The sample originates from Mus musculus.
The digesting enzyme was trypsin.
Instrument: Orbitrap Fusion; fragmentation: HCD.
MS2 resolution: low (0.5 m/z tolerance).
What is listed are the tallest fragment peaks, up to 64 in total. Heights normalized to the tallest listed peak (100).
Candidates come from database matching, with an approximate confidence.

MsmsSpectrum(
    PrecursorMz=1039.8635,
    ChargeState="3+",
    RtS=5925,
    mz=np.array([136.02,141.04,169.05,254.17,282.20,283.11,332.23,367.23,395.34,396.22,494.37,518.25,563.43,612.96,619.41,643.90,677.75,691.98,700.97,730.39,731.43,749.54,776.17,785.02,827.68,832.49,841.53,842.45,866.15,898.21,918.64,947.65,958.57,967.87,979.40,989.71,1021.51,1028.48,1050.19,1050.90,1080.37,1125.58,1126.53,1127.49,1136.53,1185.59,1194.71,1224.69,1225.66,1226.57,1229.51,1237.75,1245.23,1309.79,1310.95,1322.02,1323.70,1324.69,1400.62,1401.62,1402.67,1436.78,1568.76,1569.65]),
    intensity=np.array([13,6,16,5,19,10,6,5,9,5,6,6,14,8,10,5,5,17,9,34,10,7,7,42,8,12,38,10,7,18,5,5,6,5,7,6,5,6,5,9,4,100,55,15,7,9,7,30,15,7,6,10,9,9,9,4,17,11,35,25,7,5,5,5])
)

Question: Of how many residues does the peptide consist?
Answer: It contains 27 residues.

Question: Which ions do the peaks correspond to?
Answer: Imm-Y (136.02); y4 (518.25); y10(2+) (563.43); y11(2+) (612.96); b10(2+) (619.41); b11-18(2+) (691.98); b11(2+) (700.97); y6 (730.39); y6 M+1 (731.43); b12(2+) (749.54); b13(2+) (785.02); b14-18(2+) (832.49); b14(2+) (841.53); b15(2+) (898.21); b7 (918.64); b16(2+) (947.65); b8 (1021.51); y9 (1028.48); y10 (1125.58); y10 M+1 (1126.53); b9 (1136.53); b21-18(2+) (1185.59); b21(2+) (1194.71); y11 (1224.69); y11 M+1 (1225.66); y12 (1323.70); y12 M+1 (1324.69); b11 (1400.62); b11 M+1 (1401.62); y13 (1436.78); b13 (1568.76); b13 M+1 (1569.65)

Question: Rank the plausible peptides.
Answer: INERYELCDTYPALLVVPANIPDEELK (prob. 99%)

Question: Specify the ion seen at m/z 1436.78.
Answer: Peak at m/z 1436.78, assigned y13: the last 13 residues (LVVPANIPDEELK), charge 1+.

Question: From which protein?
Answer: Phosphatidylinositol-3,5-bisphosphate 3-phosphatase MTMR2 (Mtmr2, Q9Z2D1), residues 230 to 256; it is shared, with other genes numbering 1.

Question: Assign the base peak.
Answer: m/z 1125.58 is labelled y10, which refers to the last 10 residues (PANIPDEELK), charge 1+.

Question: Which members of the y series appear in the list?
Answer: y4, y6, y9, y10, y11, y12 and y13.